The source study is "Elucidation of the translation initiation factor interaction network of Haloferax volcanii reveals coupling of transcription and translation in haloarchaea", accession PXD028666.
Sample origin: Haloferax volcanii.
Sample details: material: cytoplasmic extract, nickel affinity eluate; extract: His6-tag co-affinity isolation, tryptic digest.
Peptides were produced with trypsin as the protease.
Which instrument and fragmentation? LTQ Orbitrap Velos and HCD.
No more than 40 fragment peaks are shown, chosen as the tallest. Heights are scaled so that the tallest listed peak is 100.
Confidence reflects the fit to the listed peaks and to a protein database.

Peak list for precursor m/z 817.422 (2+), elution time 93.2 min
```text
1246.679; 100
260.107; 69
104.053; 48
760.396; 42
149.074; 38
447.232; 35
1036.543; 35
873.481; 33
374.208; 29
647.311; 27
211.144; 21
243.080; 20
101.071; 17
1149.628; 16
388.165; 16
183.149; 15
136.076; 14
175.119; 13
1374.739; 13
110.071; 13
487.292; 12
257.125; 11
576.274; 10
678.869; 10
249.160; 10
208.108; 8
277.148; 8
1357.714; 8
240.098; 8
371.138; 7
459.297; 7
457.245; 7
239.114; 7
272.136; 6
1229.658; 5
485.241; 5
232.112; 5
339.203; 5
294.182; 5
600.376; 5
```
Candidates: {"MQQPLYILAEGTNR": "99%"}
Modifications: none
Theoretical neutral mass: 1632.8294 Da
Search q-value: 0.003
Protein match: Thermosome subunit 3 (cct3, Q9HHA2)
Taxon: Haloferax volcanii
Stretches of unproven order: M1-Q2, G11-N13
Peak labels:
```text
1246.679; 100 y11
260.107; 69 b2
104.053; 48 imm(M)
760.396; 42 y7
149.074; 38 ?
447.232; 35 y4
1036.543; 35 y9
873.481; 33 y8
374.208; 29 PLY internal
647.311; 27 y6
211.144; 21 PL internal
243.080; 20 b2-17
101.071; 17 imm(Q)
1149.628; 16 y10
388.165; 16 b3
183.149; 15 PL-28 internal
136.076; 14 imm(Y)
175.119; 13 y1
1374.739; 13 y12
110.071; 13 ?
487.292; 12 PLYI internal
257.125; 11 QQ internal
576.274; 10 y5
678.869; 10 y12-18^2+
249.160; 10 ?
208.108; 8 ?
277.148; 8 ?
1357.714; 8 y12-17
240.098; 8 ?
371.138; 7 b3-17
459.297; 7 ?
457.245; 7 ?
239.114; 7 ?
272.136; 6 y2-17
1229.658; 5 y11-17
485.241; 5 ?
232.112; 5 a2
339.203; 5 QPL internal
294.182; 5 ?
600.376; 5 PLYIL internal
```